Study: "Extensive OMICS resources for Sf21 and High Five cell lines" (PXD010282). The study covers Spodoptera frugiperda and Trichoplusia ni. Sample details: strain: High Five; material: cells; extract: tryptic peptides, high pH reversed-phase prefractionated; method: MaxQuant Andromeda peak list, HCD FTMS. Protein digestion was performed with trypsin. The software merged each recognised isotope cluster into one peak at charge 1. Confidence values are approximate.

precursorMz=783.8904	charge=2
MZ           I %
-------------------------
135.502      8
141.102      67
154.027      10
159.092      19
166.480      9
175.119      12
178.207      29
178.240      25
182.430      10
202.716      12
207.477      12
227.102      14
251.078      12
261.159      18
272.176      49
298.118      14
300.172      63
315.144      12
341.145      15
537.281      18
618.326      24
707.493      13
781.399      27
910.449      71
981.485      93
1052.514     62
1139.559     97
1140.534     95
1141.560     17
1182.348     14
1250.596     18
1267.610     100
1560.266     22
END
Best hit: IWQSAAELMAGAYR (99%)
Precursor error: +0.1 ppm; Backbone bonds with an ion: 8 of 13; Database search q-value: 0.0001; Source protein: Multifunctional fusion protein (LOC113493698, A0A7E5VGP8); Protein's organism: Trichoplusia ni; Precursor neutral mass: 1565.766 Da
Labelled peaks: 175.119 [y1], 537.281 [y5], 781.399 [y7], 910.449 [y8], 981.485 [y9], 1052.514 [y10], 1139.559 [y11], 1267.610 [y12], 300.172 [b2], 1250.596 [y12-NH3], 272.176 [a2], 315.144 [WQ internal], 159.092 [imm W]